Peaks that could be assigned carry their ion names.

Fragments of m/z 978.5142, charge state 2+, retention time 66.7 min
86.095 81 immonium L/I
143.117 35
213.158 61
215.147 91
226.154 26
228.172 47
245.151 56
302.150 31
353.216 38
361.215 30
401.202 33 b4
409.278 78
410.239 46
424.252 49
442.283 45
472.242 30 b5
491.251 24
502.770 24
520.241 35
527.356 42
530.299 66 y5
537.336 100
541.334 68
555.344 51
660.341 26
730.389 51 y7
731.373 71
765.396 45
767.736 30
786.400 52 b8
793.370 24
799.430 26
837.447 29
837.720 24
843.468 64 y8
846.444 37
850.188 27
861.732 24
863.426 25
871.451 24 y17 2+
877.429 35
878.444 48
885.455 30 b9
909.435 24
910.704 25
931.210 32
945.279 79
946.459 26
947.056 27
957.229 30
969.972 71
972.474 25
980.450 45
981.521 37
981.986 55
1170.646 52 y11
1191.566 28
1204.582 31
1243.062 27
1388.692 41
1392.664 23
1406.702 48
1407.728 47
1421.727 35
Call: TLGEASQVVDLLAENGLAR, strong
PTMs: none
Molecular formula: C83H142N24O30
Calculated monoisotopic mass: 1955.0324 Da
Bonds covered: 8 of 18
From protein: Phosphoenolpyruvate synthase (ppsA, A0ABR6VF47)
Residues: 647-665
Protein's organism: Pseudomonas taiwanensis
Observed mass: 1955.014 Da
Order not shown by the fragments: T1-L2, G3-E4, S6-V8, D10-L11, A13-E14, N15-R19

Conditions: This sample is of Pseudomonas taiwanensis origin. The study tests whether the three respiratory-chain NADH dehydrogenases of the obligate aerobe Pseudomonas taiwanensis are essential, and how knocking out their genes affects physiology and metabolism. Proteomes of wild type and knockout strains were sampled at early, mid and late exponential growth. Sample conditions: strain: VLB120; material: cells. Digestion protease: trypsin. MS used: 6550 iFunnel Q-TOF LC/MS.